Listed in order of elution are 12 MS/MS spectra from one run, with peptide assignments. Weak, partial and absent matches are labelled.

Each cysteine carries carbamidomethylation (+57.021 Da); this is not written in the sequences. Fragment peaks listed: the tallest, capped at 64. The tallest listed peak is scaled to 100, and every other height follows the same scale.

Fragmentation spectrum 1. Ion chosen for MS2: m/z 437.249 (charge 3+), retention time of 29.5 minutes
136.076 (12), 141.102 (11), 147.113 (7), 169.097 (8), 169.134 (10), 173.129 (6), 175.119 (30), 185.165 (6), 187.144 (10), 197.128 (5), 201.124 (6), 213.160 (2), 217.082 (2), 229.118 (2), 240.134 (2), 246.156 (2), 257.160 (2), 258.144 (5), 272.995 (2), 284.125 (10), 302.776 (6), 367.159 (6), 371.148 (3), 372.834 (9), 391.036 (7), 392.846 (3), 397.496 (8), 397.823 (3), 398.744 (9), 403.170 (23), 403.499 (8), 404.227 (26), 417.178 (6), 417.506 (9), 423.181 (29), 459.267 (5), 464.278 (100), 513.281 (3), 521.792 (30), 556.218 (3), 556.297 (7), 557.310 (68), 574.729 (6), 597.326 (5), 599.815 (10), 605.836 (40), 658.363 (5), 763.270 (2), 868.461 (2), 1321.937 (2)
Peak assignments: internal PA-CO at 141.102; internal PA at 169.097; a2 at 169.134; y1 at 175.119; b2 at 197.128; internal DI-CO at 201.124; internal DI at 229.118; y2 at 246.156; internal PAD at 284.125; y12+++ at 404.227; y5 at 459.267; y9++ at 464.278; y10-NH3++ at 513.281; y10++ at 521.792; y11++ at 557.310; y12-NH3++ at 597.326; y12++ at 605.836; y7 at 658.363
Call: VPADIRAQGGVAR [0.98]

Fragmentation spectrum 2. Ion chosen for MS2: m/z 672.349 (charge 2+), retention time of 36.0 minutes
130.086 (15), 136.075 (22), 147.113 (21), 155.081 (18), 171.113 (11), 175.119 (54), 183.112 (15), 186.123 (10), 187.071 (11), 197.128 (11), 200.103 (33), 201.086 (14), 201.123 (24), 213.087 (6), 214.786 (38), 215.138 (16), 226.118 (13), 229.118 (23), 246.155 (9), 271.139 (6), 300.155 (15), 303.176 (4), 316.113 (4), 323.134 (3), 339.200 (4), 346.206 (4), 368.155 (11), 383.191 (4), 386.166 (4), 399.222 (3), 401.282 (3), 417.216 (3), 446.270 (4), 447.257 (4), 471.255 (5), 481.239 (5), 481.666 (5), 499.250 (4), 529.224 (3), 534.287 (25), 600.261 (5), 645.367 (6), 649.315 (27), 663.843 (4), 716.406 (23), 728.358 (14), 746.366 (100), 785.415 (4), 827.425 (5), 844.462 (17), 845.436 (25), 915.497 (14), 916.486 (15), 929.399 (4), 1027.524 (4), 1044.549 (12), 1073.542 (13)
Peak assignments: y1 at 175.119; a2 at 201.123; b2 at 229.118; y2 at 246.155; internal AQA at 271.139; b3 at 300.155; internal DAE at 316.113; y4 at 446.270; y6 at 645.367; y7 at 716.406; y8 at 844.462; y9 at 915.497; y10-NH3 at 1027.524; y10 at 1044.549
Call: LDAEAQAQATVAR [0.98]

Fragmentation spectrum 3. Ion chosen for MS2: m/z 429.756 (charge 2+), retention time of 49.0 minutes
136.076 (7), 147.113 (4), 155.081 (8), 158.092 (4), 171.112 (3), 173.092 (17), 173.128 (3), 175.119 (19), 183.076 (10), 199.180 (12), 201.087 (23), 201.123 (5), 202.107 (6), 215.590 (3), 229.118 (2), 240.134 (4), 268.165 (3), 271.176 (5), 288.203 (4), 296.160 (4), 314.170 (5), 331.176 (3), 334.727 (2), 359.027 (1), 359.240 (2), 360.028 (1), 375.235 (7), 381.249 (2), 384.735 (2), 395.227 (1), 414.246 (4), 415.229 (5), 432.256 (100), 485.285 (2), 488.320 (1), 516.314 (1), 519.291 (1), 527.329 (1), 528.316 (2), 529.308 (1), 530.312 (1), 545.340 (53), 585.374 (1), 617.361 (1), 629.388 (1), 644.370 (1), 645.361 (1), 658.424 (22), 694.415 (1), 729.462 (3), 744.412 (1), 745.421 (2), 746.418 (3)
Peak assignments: y1-NH3 at 158.092; internal IG at 171.112; a2 at 173.092; internal SL-CO at 173.128; y1 at 175.119; b2-H2O at 183.076; b2 at 201.087; internal SL at 201.123; y2-NH3 at 271.176; y2 at 288.203; b3-H2O at 296.160; b3 at 314.170; y3 at 375.235; y4-H2O at 414.246; y4-NH3 at 415.229; y4 at 432.256; y5-H2O at 527.329; y5-NH3 at 528.316; y5 at 545.340; y6 at 658.424; y7 at 729.462
Call: EALIGSLR [0.98]

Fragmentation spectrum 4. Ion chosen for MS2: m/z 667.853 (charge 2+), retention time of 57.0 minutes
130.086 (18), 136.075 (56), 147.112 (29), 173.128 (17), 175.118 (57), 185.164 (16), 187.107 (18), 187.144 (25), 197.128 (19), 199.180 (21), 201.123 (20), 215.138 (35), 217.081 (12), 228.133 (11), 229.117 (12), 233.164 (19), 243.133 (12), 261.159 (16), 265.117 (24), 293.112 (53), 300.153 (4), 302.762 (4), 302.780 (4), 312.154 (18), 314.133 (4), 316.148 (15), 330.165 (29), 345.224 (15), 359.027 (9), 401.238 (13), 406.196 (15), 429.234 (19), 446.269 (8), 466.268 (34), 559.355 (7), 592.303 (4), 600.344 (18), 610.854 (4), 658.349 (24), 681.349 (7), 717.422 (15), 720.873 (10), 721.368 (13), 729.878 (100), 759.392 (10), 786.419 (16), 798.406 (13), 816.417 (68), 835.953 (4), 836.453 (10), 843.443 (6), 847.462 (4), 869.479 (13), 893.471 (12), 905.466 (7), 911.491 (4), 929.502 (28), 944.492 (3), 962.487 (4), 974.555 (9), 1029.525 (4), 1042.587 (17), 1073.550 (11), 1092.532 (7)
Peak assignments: imm(Y) at 136.075; y1 at 175.118; a2 at 265.117; b2 at 293.112; internal TPT at 300.153; internal PTD at 314.133; internal TDV at 316.148; y3 at 345.224; b3 at 406.196; y6 at 658.349; y7 at 759.392; y8-H2O at 798.406; y8 at 816.417; y9-H2O at 911.491; y9 at 929.502; y10 at 1042.587
Call: YELLGTPTDVAR [0.95]

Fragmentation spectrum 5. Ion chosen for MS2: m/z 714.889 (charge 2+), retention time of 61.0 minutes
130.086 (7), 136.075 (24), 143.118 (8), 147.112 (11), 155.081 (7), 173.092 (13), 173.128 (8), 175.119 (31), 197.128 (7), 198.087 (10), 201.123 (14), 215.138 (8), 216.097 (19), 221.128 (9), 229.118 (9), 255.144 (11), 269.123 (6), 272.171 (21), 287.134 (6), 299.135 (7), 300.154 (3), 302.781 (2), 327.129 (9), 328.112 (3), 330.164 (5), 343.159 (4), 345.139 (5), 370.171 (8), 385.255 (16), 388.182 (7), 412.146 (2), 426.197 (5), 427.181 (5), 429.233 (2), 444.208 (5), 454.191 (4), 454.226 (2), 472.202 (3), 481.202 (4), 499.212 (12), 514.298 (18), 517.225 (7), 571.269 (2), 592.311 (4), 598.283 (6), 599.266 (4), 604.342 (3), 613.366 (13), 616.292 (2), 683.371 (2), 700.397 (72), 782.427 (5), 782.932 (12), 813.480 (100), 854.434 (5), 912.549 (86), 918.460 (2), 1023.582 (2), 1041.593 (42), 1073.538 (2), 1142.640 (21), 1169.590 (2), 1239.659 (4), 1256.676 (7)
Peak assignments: b2-H2O at 155.081; b2 at 173.092; y1 at 175.119; y2-NH3 at 255.144; b3-H2O at 269.123; y2 at 272.171; b3 at 287.134; internal SEI at 330.164; y3 at 385.255; internal SEIV at 429.233; internal NSEI at 444.208; y4 at 514.298; b6-H2O at 598.283; b6-NH3 at 599.266; b6 at 616.292; y7 at 813.480; y10 at 1142.640; y11-NH3 at 1239.659; y11 at 1256.676
Call: ATNSEIVSIELPR [0.98]

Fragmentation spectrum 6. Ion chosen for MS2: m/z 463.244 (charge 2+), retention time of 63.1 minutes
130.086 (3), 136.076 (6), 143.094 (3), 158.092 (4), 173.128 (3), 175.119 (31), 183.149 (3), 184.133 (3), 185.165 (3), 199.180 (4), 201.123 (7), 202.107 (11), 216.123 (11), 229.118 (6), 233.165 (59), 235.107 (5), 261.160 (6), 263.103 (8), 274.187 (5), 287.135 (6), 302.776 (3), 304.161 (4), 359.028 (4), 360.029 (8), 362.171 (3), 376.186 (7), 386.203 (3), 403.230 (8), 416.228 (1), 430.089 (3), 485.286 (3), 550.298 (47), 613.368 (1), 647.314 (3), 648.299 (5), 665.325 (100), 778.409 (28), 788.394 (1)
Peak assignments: y1-NH3 at 158.092; y1 at 175.119; internal LD-CO at 201.123; internal LD at 229.118; a2 at 233.165; internal DF-CO at 235.107; b2 at 261.160; internal DF at 263.103; y2 at 274.187; b3 at 376.186; y3-NH3 at 386.203; y3 at 403.230; y4 at 550.298; y5-H2O at 647.314; y5-NH3 at 648.299; y5 at 665.325; y6 at 778.409
Call: FLDFEVR [0.98]

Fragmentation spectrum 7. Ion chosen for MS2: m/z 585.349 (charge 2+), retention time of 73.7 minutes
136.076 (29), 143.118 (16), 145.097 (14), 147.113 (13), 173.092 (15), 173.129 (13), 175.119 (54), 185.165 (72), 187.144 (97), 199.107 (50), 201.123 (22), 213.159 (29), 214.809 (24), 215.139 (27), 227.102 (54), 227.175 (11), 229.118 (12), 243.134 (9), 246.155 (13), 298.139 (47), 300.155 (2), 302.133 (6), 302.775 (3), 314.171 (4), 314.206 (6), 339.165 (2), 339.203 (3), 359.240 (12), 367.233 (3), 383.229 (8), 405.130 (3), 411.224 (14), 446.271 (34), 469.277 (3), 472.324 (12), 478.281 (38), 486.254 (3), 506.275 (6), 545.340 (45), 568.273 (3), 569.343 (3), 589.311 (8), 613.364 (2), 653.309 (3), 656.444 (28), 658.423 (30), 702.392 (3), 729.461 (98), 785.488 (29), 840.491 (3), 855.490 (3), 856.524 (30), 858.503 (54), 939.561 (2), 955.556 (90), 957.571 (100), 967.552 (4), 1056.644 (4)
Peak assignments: internal SL-CO at 173.129; y1 at 175.119; internal LV-CO at 185.165; a2 at 187.144; internal PE-CO at 199.107; internal SL at 201.123; internal LV at 213.159; b2 at 215.139; internal PE at 227.102; y2 at 246.155; internal PEA at 298.139; internal EAL at 314.171; y3 at 359.240; internal LPEA at 411.224; y4 at 446.271; y9-H2O++ at 469.277; y9++ at 478.281; y5 at 545.340; y6 at 658.423; y7 at 729.461; y8-H2O at 840.491; y8 at 858.503; y9 at 955.556
Call: TLPEALVSLAR [0.99]

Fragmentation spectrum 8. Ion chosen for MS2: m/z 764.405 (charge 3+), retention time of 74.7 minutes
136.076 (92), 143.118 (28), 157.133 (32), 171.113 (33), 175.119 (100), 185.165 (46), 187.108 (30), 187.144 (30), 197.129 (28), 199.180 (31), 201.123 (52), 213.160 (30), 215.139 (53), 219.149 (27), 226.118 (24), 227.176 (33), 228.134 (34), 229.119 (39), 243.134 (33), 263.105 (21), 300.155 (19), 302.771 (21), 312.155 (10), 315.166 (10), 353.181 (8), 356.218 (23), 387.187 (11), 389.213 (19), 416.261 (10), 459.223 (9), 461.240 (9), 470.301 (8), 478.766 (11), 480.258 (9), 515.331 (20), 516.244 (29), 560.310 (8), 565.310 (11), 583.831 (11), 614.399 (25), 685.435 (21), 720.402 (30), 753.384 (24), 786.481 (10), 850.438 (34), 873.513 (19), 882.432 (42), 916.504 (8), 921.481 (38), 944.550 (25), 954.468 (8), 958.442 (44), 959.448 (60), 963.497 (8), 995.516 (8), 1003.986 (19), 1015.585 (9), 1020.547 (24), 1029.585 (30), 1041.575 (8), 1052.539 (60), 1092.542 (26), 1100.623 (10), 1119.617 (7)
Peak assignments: no assignments
Call: no reliable match

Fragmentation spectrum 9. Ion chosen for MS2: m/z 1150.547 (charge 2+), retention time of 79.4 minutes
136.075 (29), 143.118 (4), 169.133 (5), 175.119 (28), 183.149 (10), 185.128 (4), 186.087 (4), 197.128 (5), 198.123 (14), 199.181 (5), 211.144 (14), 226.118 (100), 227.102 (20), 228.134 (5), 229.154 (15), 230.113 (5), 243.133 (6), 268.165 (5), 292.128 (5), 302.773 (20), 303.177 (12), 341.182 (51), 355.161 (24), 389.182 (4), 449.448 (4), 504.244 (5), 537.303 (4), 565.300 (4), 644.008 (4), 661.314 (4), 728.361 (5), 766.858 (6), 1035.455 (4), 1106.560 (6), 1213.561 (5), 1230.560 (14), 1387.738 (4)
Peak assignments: no assignments
Call: no peptide assigned

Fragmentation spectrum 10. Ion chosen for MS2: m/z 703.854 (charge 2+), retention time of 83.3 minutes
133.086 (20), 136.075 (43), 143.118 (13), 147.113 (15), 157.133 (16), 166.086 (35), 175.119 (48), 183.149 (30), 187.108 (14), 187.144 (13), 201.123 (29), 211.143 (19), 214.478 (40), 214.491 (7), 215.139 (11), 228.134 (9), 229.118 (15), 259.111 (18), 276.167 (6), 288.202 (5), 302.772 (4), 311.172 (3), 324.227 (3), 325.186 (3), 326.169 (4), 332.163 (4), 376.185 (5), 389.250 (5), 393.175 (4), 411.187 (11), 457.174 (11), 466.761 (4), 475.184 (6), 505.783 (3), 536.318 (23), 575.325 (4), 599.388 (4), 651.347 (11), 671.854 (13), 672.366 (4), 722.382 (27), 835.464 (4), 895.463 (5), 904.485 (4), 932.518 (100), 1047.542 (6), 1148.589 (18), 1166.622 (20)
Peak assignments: no assignments
Call: no peptide assigned

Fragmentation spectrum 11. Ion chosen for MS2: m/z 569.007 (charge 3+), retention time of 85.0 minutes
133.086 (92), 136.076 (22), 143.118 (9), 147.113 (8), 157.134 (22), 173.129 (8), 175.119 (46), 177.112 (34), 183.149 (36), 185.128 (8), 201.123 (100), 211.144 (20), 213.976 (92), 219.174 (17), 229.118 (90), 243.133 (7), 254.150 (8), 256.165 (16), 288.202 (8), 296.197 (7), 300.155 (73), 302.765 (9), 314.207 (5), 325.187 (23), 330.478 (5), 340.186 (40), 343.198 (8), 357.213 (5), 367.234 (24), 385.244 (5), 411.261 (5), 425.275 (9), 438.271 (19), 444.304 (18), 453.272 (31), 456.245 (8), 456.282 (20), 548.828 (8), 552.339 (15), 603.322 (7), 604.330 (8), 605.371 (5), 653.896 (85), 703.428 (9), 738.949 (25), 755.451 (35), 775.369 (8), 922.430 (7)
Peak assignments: internal LA-CO at 157.134; y1 at 175.119; internal PL-CO at 183.149; internal LA at 185.128; a2 at 201.123; internal PL at 211.144; b2 at 229.118; internal LE at 243.133; internal VPV at 296.197; b3 at 300.155; internal PLE at 340.186; y3 at 444.304; internal PLEI at 453.272; y9++ at 548.828; internal PLEIV at 552.339; y10++ at 605.371; y11++ at 653.896; y12++ at 703.428; y13++ at 738.949; y6 at 755.451
Call: DLAVPLEIVPVDIRR [0.99]

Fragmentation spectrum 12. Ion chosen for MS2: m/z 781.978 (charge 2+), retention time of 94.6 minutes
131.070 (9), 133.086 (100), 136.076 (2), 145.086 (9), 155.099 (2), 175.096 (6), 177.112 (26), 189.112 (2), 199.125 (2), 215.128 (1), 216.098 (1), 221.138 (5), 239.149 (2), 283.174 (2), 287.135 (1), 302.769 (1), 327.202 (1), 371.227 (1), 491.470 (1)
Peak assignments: no assignments
Call: none found

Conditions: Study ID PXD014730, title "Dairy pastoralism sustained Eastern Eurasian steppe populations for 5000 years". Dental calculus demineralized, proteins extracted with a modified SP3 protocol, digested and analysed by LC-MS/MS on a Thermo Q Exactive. The sample: organism: Homo sapiens (ancient); material: dental calculus; extract: demineralized, SP3 protein extraction. For digestion, trypsin was used. The data come from Q Exactive.